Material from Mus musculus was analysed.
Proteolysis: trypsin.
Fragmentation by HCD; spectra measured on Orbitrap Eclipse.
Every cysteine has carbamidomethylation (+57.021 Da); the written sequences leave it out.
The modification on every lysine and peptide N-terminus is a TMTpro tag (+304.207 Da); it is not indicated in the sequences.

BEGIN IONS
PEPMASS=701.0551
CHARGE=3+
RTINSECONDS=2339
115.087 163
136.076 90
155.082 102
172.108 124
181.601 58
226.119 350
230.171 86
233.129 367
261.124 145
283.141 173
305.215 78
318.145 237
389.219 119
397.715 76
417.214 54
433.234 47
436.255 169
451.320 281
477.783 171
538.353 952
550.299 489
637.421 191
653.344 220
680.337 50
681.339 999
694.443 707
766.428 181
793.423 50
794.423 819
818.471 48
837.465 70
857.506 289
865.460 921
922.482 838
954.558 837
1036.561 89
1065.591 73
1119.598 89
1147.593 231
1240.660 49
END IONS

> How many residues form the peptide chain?
Length: 14 residues.

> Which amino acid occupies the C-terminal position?
Lysine, K.

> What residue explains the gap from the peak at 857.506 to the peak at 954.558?
The spacing of 97.052 matches proline (P), whose residue mass is 97.053.

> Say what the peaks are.
  136.076 Y immonium
  155.082 internal-GP
  226.119 internal-PQ
  233.129 internal-PY-CO
  261.124 internal-PY
  283.141 internal-GPQ
  305.215 intact tag
  318.145 internal-PYG
  417.214 internal-PYGV
  436.255 b1+
  451.320 y1+
  477.783 y6++
  538.353 y2+
  550.299 b2+
  637.421 y3+
  653.344 a3+
  681.339 b3+
  694.443 y4+
  766.428 a4+
  794.423 b4+
  837.465 a5+
  857.506 y5+
  865.460 b5+
  922.482 b6+
  954.558 y6+
  1065.591 y7-NH3+
  1119.598 a8+
  1147.593 b8+

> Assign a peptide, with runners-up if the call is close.
MNMLAGPQPYGVSK
Estimated confidence: 99%
Close rivals: nothing close